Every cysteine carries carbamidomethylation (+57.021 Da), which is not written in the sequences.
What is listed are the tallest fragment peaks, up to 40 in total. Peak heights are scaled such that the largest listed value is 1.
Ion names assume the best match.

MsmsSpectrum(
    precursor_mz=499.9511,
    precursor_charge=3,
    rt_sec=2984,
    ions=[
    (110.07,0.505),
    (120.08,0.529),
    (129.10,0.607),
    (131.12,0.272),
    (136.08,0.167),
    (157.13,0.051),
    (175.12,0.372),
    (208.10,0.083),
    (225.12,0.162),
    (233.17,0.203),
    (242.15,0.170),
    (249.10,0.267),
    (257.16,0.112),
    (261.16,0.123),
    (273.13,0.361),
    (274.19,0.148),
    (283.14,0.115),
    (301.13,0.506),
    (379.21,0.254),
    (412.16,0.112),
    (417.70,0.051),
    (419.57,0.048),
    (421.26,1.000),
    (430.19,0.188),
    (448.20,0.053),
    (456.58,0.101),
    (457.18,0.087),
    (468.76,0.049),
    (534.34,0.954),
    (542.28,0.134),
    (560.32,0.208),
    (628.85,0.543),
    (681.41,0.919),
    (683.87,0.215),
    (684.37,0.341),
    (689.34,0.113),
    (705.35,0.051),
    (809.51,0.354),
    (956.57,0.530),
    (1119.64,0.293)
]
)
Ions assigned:
y_3: 421.26
y_4: 534.34
y_5: 681.41
y_9(2+): 628.85
y_7: 956.57
immonium F: 120.08
internal HY: 301.13
immonium H: 110.07
y_1: 175.12
internal HY-CO: 273.13
y_6: 809.51
y_10-NH3(2+): 684.37
y_8: 1119.64
b_3: 379.21
y_8(2+): 560.32
internal FL-CO: 233.17
b_2: 242.15
immonium Y: 136.08
b_2-NH3: 225.12
y_2: 274.19
b_4: 542.28
internal FL: 261.16
b_5: 689.34
y_2-NH3: 257.16
internal HYF: 448.20
y_9(3+): 419.57
Peptide: LQHYFKFLFVR, probability 0.99
Chemical formula: C76H108N18O14
Error: +1.5 ppm
Bond coverage: 9 of 10
From protein: Carbohydrate sulfotransferase 14 (CHST14, Q8NCH0)
Position in protein: 203-213
Measured neutral mass: 1496.831 Da
Order not fixed by the main ion series: L1-Q2

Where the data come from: Derived from Homo sapiens. Enzyme: trypsin. The data were collected using HCD fragmentation.